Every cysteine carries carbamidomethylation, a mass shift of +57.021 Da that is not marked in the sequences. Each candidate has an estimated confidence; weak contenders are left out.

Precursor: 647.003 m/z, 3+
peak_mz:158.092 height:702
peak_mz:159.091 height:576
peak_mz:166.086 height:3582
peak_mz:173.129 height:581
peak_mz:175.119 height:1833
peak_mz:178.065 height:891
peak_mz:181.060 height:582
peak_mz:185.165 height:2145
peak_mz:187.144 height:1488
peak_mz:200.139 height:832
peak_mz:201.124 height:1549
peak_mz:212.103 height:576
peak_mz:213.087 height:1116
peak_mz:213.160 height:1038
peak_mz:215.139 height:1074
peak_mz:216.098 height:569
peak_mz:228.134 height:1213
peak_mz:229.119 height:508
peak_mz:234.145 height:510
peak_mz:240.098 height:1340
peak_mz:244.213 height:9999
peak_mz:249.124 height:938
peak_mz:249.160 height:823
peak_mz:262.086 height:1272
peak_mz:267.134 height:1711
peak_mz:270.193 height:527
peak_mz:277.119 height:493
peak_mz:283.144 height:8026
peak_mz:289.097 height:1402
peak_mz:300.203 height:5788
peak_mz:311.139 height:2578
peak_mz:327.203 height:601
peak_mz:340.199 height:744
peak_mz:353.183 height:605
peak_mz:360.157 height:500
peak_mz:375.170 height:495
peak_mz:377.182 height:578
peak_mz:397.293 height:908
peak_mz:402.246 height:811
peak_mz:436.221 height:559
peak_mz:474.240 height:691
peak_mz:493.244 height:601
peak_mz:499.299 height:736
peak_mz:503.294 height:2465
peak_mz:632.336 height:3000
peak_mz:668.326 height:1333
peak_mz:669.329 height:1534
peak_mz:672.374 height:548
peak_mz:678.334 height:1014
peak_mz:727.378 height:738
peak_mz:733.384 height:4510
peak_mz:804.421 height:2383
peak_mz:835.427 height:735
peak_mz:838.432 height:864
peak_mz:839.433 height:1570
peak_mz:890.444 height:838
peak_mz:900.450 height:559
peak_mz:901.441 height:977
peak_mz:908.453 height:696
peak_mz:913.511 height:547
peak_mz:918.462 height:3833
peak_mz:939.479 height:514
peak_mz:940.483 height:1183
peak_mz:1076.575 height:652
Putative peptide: IVNM[Oxidation]LGTYLNATETNLR 99%
Chemical formula: C83H139N23O28S
Bond coverage: 11 of 16
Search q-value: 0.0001
Precursor neutral mass: 1937.987 Da
Order taken from the database: I1-V2, L5-Y8, N15-L16
Ion assignments: y1-NH3 (158.092), y1 (175.119), a2 (185.165), b2 (213.160), y2-H2O (270.193), b3 (327.203), internal NM[Oxidation]L (375.170), y3 (402.246), b4 (474.240), y4 (503.294), y5 (632.336), y12-NH3^2 (668.326), b7-H2O (727.378), y6 (733.384), y7 (804.421), b8-H2O (890.444), y8-H2O (900.450), y8-NH3 (901.441), b8 (908.453), y8 (918.462)

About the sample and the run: The analysed material came from Entamoeba histolytica HM-1:IMSS. Sample conditions: strain: HM-1:IMSS; material: trophozoites; genotype: empty vector (pEhEx-HA mock); treatment: DSP crosslinking; medium: BIS medium; extract: anti-HA co-immunoprecipitation eluate. Proteolysis was carried out with trypsin. MS instrument: Orbitrap Fusion Lumos.